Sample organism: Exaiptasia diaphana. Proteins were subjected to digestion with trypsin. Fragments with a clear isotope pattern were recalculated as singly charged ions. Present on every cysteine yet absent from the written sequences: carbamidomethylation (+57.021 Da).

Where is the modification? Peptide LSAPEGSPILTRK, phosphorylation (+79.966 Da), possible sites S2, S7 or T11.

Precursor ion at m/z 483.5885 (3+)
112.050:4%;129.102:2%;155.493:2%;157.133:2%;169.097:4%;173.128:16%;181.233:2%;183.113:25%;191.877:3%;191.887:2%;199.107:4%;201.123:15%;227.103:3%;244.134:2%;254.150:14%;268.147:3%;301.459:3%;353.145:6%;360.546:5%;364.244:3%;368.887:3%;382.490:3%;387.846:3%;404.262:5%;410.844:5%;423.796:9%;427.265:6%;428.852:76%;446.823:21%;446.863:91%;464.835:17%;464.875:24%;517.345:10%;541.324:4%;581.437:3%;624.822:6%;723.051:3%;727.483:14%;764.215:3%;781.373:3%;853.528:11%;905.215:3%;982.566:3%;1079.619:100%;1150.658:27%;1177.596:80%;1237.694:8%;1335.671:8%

The fragment evidence, y3 at 404.262, y4 at 517.345 and y6 at 727.483, agrees with S7 but not with T11. Fits S7, not S2: b2 at 201.123, y11²⁺ at 624.822 and y10 at 1177.596. The modification sits at S7, so the peptide is LSAPEGS[Phospho]PILTRK.

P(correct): 99%
Peak identities:
| m/z | ion |
|---|---|
| 404.262 | y3 |
| 517.345 | y4 |
| 727.483 | y6 |
| 364.244 | y6²⁺ |
| 1177.596 | y10 |
| 624.822 | y11²⁺ |
| 1335.671 | y12 |
| 201.123 | b2 |
| 129.102 | y1-H2O |
| 853.528 | y8-H3PO4 |
| 427.265 | y8-H3PO4²⁺ |
| 982.566 | y9-H3PO4 |
| 1079.619 | y10-H3PO4 |
| 1150.658 | y11-H3PO4 |
| 1237.694 | y12-H3PO4 |
| 183.113 | b2-H2O |
| 254.150 | b3-H2O |
| 173.128 | a2 |
| 169.097 | AP internal |
| 199.107 | PE-CO internal |
| 227.103 | PE internal |